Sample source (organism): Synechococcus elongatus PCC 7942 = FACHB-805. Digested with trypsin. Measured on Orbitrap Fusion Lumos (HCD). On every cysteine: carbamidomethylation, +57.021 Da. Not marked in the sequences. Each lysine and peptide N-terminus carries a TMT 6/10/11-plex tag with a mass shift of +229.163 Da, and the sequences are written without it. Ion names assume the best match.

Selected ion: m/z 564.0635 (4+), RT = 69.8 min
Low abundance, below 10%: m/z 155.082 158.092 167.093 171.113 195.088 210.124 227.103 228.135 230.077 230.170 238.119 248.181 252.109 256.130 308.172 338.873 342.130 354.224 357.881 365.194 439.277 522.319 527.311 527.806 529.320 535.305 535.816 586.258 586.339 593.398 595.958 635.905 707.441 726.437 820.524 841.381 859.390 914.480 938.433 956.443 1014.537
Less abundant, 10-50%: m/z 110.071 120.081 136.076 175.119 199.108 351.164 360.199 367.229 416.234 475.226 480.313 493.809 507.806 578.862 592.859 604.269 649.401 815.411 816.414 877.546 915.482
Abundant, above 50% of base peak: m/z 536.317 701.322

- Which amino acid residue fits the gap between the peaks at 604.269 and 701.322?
  The two peaks differ by 97.053; this matches proline (P), residue mass 97.053.

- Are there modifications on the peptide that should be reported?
  None to report.

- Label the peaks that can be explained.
  110.071: imm(H)
155.082: internal PG
158.092: y1-NH3
167.093: internal GH-CO
171.113: internal LG
175.119: y1
195.088: internal GH
199.108: internal TP
227.103: internal PE
228.135: internal LN
230.077: internal DN
230.170: tag ion
238.119: y4++
252.109: internal GHG
256.130: internal PGT
308.172: internal LGH
338.873: b7+++
342.130: internal PED
351.164: y6++
354.224: b4++
357.881: b8+++
360.199: y3
365.194: internal LGHG
367.229: b1
439.277: b6++
475.226: y4
480.313: b2
507.806: b7++
527.311: b8-H2O++
527.806: b8-NH3++
536.317: b8++
586.258: y5-H2O
592.859: b9++
593.398: b3
604.269: y5
649.401: b10++
701.322: y6
707.441: b4
726.437: b12++
820.524: b5
841.381: y8-H2O
859.390: y8
877.546: b6
938.433: y9-H2O
956.443: y9

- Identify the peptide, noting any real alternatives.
  HILNLGHGILPGTPEDNAR [0.99]

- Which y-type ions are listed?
  y1, y3, y4, y5, y6, y8 and y9.